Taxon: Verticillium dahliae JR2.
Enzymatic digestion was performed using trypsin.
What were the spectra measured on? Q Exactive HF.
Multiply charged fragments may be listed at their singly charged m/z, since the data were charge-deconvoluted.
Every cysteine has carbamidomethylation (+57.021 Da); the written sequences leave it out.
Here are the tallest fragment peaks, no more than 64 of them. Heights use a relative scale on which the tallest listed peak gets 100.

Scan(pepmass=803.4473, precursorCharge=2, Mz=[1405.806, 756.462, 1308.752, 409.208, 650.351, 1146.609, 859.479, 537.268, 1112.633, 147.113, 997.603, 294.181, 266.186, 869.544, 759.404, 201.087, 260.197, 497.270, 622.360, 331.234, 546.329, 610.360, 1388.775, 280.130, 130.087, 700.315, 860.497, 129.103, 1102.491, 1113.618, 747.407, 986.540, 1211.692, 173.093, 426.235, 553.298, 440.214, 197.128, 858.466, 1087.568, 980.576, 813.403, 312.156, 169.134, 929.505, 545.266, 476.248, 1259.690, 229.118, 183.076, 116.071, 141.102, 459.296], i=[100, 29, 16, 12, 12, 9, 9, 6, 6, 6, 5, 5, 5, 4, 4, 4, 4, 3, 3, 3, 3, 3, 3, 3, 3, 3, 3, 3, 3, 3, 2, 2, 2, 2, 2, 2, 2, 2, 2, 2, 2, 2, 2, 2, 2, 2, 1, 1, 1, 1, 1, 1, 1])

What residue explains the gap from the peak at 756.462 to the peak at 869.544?
A gap of 113.082 fits leucine or isoleucine (L/I), residue mass 113.084.

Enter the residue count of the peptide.
15 residues.

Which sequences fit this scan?
* EAPPVDQIPLSQAIK: 99%

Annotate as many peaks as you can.
129.103 y1-18 | 130.087 y1-17 | 147.113 y1 | 169.134 internal PV-28 | 173.093 a2 | 183.076 b2-18 | 197.128 internal PV | 201.087 b2 | 260.197 y2 | 280.130 b3-18 | 294.181 internal PPV | 312.156 internal PVD | 331.234 y3 | 409.208 internal PPVD | 426.235 internal PLSQ | 440.214 internal PVDQ | 459.296 y4 | 476.248 b5-18 | 497.270 internal PLSQA | 537.268 internal PPVDQ | 546.329 y5 | 553.298 internal PVDQI | 610.360 internal PLSQAI | 650.351 internal PPVDQI | 756.462 y7 | 869.544 y8 | 980.576 y9-17 | 997.603 y9 | 1112.633 y10 | 1211.692 y11 | 1308.752 y12 | 1388.775 y13-17 | 1405.806 y13

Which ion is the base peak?
Ion: y13. m/z: 1405.806. Corresponds to the last 13 residues (PPVDQIPLSQAIK), charge 1+.